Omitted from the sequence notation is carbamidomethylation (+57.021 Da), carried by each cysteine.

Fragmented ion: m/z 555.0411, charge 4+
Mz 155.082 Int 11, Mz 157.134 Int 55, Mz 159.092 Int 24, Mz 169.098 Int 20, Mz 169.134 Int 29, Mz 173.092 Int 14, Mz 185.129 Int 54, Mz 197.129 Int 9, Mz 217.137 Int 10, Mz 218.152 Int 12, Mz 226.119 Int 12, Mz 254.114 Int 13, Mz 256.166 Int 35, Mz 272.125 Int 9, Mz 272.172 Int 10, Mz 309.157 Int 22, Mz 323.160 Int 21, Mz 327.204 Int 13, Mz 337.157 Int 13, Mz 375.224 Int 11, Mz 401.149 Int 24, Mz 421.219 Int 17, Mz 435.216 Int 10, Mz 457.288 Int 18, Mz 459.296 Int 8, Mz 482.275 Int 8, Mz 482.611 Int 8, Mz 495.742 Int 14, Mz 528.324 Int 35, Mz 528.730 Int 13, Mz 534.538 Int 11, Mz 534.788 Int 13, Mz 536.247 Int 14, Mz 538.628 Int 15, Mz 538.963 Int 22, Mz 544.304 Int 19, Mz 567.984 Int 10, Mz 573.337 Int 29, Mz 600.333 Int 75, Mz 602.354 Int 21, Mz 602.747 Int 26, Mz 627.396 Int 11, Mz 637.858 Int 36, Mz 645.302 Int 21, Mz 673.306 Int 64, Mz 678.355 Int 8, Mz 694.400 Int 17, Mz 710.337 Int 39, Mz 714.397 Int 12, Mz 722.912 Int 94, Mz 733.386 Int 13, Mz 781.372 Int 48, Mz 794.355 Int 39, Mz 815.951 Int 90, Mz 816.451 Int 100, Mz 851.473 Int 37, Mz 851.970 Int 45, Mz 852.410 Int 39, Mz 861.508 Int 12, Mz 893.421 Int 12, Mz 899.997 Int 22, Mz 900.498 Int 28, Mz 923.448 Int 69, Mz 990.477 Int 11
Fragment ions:
ion	m/z
y2+	272.172
y4+	457.288
y5+	528.324
y6+	627.396
y8+	861.508
y10++	573.337
y11++	637.858
y12++	694.400
y13++	722.912
y13+++	482.275
y14++	815.951
y14+++	544.304
y15++	851.473
y15+++	567.984
y16++	899.997
y16+++	600.333
b3+	272.125
y13-NH3++	714.397
b3-H2O+	254.114
b4-H2O+	401.149
a2+	173.092
W immonium	159.092
y13+++ iso1	482.611
y14++ iso1	816.451
y15++ iso1	851.970
y16++ iso1	900.498
Call: EAAM(ox)PAWGLEQRPHVAGKPR [confident, 99%]
Modified residues: oxidation on M4
Elemental formula: C97H153N31O27S
Theoretical neutral mass: 2216.1273 Da
Precursor error: +3.6 ppm
Matched intensity: 48%
Observed mass: 2216.135 Da
Residues whose order the peaks leave open: E1-A3, Q11-R12, P13-H14, G17-K18, P19-R20

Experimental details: The analysed material came from Homo sapiens. Recorded for this sample: treatment: SP1 motif DNA; method: label-free; digestion: trypsin and LysC. Protein cleavage by trypsin. Ions fragmented via HCD.